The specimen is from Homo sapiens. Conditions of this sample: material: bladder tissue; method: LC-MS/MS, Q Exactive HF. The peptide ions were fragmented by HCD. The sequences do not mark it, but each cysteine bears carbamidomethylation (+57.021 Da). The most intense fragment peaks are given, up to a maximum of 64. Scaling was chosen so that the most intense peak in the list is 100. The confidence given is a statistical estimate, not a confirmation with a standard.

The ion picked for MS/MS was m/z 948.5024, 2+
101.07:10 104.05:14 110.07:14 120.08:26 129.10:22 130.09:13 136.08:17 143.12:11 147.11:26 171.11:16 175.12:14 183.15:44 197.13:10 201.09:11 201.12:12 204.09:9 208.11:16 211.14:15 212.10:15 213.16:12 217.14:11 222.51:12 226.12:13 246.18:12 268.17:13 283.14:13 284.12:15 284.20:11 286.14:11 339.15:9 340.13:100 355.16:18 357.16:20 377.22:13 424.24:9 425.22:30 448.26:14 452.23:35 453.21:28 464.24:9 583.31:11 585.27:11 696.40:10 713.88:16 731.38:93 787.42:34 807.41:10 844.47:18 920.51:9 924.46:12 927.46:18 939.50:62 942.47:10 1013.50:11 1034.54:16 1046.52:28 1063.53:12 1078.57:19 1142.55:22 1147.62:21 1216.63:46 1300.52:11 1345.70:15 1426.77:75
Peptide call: QPMLPIGLSDIPGEAMVK (confidence 0.99)
Modified residues: none
Chemical formula: C84H142N20O25S2
Calculated mass: 1894.9896 Da
Intensity explained: 70%
Organism: Homo sapiens
Residues the ladder does not order: Q1-P2, P5-I6, G7-L8, S9-D10, P12-E14
Annotation:
101.07  a1+
104.05  M immonium
129.10  y1-H2O+
130.09  y1-NH3+
143.12  internal IG-CO
147.11  y1+
171.11  internal IG
183.15  internal LP-CO
201.09  internal EA
201.12  internal LS
208.11  b2-H2O+
211.14  internal LP
226.12  b2+
246.18  y2+
268.17  internal PIG
284.12  internal PGE
284.20  internal IGL
339.15  b3-H2O+
340.13  b3-NH3+
355.16  internal PGEA
357.16  b3+
377.22  y3+
448.26  y4+
452.23  b4-H2O+
453.21  b4-NH3+
583.31  internal PIGLSD
585.27  internal PGEAMV
713.88  y14++
731.38  y7+
844.47  y8+
939.50  p-H2O++
942.47  y9-NH3+
1034.54  b10-H2O+
1046.52  y10+
1147.62  b11-H2O+
1216.63  y12+
1426.77  y14+